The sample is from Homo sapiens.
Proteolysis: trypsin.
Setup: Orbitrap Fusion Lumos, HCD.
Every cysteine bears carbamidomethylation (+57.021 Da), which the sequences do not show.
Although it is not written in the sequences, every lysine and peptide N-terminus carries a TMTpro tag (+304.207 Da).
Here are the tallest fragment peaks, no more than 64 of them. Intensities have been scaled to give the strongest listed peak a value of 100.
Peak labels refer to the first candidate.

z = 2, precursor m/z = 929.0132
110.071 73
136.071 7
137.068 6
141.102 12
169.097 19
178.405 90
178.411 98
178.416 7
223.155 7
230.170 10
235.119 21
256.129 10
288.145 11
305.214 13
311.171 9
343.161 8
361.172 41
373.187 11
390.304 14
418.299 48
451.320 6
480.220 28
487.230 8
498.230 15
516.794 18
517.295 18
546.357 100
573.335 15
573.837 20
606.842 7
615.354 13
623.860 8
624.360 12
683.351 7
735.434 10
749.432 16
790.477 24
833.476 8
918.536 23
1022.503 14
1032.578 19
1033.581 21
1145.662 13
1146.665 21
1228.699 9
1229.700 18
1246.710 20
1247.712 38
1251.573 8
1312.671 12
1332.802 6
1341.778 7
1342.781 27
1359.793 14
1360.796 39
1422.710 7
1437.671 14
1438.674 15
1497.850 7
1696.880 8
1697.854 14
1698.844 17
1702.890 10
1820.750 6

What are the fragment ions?
* 546.36 = b2
* 110.07 = immonium H
* 418.30 = b1
* 361.17 = y4
* 480.22 = y5-H2O
* 790.48 = b4
* 918.54 = b5
* 235.12 = HP internal
* 1033.58 = b6 isotope
* 1246.71 = b8
* 169.10 = PA internal
* 1032.58 = b6
* 498.23 = y5
* 1359.79 = b9
* 390.30 = a1
* 1145.66 = b7
* 305.21 = intact tag
* 141.10 = PA-CO internal
* 373.19 = QPF internal
* 256.13 = PAS internal
* 1228.70 = b8-H2O
* 343.16 = y4-H2O
* 487.23 = PFQN internal
* 1422.71 = y13-NH3
* 1341.78 = b9-H2O

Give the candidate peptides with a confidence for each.
IQPFQNLTLHPASS
Probability: 0.99
Competing matches: -

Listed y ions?
y4 and y5.